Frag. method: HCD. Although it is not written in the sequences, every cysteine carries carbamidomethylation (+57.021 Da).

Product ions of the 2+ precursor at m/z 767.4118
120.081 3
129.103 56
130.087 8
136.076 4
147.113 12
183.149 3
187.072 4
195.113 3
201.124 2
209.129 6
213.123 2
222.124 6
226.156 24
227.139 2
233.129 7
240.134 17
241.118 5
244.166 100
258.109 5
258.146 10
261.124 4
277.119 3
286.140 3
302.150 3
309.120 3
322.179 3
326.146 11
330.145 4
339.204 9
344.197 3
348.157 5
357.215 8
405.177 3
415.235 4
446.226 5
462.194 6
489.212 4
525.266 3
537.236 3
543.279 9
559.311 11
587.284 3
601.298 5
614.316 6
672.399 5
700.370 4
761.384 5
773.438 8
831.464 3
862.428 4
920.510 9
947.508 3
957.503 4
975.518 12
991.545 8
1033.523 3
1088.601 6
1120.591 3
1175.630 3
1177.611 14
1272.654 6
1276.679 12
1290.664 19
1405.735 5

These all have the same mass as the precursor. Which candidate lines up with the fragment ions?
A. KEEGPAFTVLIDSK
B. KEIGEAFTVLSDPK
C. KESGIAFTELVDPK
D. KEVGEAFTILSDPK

Choice D, KEVGEAFTILSDPK.

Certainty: 99%
Fragment matches:
y1+ 147.113
y2+ 244.166
y4+ 446.226
y5+ 559.311
y6+ 672.399
y7+ 773.438
y8+ 920.510
y9+ 991.545
y10+ 1120.591
y11+ 1177.611
y12+ 1276.679
y13+ 1405.735
b2+ 258.146
b3+ 357.215
b5+ 543.279
b6+ 614.316
b7+ 761.384
b8+ 862.428
b9+ 975.518
b10+ 1088.601
b11+ 1175.630
b12+ 1290.664
y1-H2O+ 129.103
y1-NH3+ 130.087
y2-H2O+ 226.156
y2-NH3+ 227.139
b2-H2O+ 240.134
b2-NH3+ 241.118
b3-H2O+ 339.204
b5-H2O+ 525.266
b9-H2O+ 957.503
b12-H2O+ 1272.654
internal-GE 187.072
internal-LS 201.124
internal-GEA 258.109
internal-EVG 286.140
internal-EAF-H2O 330.145
internal-EAF 348.157
internal-GEAF 405.177
immonium F 120.081